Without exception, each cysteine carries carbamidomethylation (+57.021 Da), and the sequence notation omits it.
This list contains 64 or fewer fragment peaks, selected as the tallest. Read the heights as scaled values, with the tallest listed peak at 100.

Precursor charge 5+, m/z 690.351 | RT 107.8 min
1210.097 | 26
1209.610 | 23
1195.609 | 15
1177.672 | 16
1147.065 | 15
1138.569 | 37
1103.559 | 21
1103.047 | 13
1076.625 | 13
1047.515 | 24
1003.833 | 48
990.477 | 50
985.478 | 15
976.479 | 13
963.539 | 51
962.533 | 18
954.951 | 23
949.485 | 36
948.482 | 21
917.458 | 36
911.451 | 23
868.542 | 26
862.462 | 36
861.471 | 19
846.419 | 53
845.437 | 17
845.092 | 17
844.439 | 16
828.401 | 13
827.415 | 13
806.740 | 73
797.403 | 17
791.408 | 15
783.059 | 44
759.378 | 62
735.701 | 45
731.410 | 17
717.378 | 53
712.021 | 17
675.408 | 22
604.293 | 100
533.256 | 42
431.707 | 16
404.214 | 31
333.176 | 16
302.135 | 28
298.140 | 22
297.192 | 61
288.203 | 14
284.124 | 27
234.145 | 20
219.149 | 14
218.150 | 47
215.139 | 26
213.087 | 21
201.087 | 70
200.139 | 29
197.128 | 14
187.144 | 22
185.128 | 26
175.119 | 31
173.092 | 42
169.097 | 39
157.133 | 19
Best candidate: AAPAKPAPSRDEASEAEIRAGEAAALAELAEADAK
Confidence: 90%
Mods: none | Chemical formula: C145H239N43O54 | Matched intensity: 44% | Backbone bonds with an ion: 13 of 34 | Source protein: Helix-hairpin-helix DNA-binding motif class 1 domain-containing protein (SPO2326, Q5LR06) | Protein's organism: Ruegeria pomeroyi | Stretches of unproven order: A1-K5, P6-E22, A34-K35
Assignments: y2 218.150; y3 333.176; y4 404.214; y5 533.256; y6 604.293; y7 717.378; y8 846.419; y9 917.458; y30³⁺ 1003.833; b22²⁺ 1103.047; b22³⁺ 735.701; b23²⁺ 1138.569; b23³⁺ 759.378; b24³⁺ 783.059; b25²⁺ 1209.610; b25³⁺ 806.740; b26³⁺ 844.439; y2-H2O 200.139; PAK internal 297.192

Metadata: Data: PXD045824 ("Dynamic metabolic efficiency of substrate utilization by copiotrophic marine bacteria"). Organisms in this study: Alteromonas macleodii and Ruegeria pomeroyi DSS-3. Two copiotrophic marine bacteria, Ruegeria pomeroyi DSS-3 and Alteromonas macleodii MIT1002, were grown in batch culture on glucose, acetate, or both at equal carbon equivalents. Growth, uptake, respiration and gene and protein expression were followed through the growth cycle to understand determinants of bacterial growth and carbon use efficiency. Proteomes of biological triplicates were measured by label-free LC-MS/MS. Digestion protease: trypsin. Measured on Orbitrap Fusion.